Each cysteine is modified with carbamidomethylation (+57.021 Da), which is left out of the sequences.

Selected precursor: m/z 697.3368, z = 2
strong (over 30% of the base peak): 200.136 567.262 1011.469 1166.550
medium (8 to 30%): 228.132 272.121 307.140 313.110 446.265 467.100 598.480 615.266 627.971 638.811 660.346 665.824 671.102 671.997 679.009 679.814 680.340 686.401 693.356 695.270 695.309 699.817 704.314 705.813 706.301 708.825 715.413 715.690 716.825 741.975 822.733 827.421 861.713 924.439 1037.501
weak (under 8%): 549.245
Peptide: NIEEEVIPYCK
Estimated probability: 99%
Calculated monoisotopic mass: 1392.6595 Da; Precursor mass error: -0.3 ppm; Measured neutral mass: 1392.659 Da; Residues whose order the peaks leave open: N1-I2, P8-Y9, C10-K11
Fragment annotation: 200.14 = a2+, 228.13 = b2+, 307.14 = y2+, 567.26 = y4+, 615.27 = b5+, 680.34 = y5+, 827.42 = b7+, 1037.50 = y8+, 1166.55 = y9+

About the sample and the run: Material from Cuniculiplasma divulgatum was analysed. Digest: trypsin.